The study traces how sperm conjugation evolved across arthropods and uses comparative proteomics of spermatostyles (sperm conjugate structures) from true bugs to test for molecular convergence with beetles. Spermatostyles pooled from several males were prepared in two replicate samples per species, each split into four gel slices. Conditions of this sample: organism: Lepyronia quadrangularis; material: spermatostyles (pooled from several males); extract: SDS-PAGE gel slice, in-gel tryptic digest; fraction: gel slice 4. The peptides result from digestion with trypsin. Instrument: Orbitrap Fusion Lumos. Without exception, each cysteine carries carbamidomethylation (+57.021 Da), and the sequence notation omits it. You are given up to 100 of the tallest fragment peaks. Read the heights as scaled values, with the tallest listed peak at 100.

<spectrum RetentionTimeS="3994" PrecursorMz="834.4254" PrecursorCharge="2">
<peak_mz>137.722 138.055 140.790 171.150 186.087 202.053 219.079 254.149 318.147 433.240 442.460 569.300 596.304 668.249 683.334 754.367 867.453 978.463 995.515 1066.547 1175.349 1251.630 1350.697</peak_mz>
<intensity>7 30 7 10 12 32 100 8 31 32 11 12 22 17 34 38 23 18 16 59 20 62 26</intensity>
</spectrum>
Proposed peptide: AM[Oxidation]VVNAAQLASYSQAK
Estimated confidence: 99%
Chemical formula: C71H118N20O24S
Matched intensity: 76%
Bond coverage: 11 of 15
Protein match: Mitochondrial 2-oxoglutarate/malate carrier protein (g.40966, A0A1B6FLT0)
Precursor neutral mass: 1666.836 Da
Marked peaks:
- b2, 219.079
- y12, 1251.630
- y10, 1066.547
- y7, 754.367
- y6, 683.334
- y4, 433.240
- b3, 318.147
- y13, 1350.697
- y8, 867.453
- y5, 596.304
- y9, 995.515
- y11(2+), 569.300
- int. NA, 186.087
- b3-CH4SO, 254.149